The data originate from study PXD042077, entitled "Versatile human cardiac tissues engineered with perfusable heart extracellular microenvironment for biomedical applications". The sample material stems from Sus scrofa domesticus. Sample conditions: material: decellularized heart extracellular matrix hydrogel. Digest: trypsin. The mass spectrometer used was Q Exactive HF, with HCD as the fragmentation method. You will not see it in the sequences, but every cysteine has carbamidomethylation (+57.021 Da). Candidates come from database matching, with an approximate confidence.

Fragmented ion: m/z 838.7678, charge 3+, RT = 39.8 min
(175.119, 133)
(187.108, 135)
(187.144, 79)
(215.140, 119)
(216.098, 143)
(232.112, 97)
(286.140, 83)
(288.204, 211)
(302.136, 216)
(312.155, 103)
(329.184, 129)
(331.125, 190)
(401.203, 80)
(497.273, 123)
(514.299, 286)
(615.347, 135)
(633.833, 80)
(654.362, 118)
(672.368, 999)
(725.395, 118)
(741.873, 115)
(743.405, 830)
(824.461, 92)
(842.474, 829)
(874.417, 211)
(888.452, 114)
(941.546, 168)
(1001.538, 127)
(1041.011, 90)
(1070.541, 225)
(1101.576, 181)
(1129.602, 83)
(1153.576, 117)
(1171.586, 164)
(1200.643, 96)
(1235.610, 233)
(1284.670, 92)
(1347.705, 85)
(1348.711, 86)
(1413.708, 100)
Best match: SVDVTEKDPVTLECVVAGTPELR, 0.99
Modified residues: only the fixed ones
Calculated monoisotopic mass: 2513.2683 Da
Precursor error: +5.3 ppm
Backbone bonds with an ion: 16 of 22
Order not fixed by the main ion series: S1-V2, T5-D8, P9-V10, P20-E21
Ion assignments:
(175.119, 133) = y1
(187.108, 135) = b2
(187.144, 79) = internal TL-CO
(215.140, 119) = internal TL
(216.098, 143) = ?
(232.112, 97) = ?
(286.140, 83) = ?
(288.204, 211) = y2
(302.136, 216) = b3
(312.155, 103) = internal DPV
(329.184, 129) = internal VAGT
(331.125, 190) = ?
(401.203, 80) = b4
(497.273, 123) = y4-NH3
(514.299, 286) = y4
(615.347, 135) = y5
(633.833, 80) = b12-H2O^2+
(654.362, 118) = y6-H2O
(672.368, 999) = y6
(725.395, 118) = y7-H2O
(741.873, 115) = ?
(743.405, 830) = y7
(824.461, 92) = y8-H2O
(842.474, 829) = y8
(874.417, 211) = b8
(888.452, 114) = ?
(941.546, 168) = y9
(1001.538, 127) = ?
(1041.011, 90) = b20-NH3^2+
(1070.541, 225) = b10
(1101.576, 181) = y10
(1129.602, 83) = ?
(1153.576, 117) = b11-H2O
(1171.586, 164) = b11
(1200.643, 96) = ?
(1235.610, 233) = ?
(1284.670, 92) = b12
(1347.705, 85) = ?
(1348.711, 86) = ?
(1413.708, 100) = b13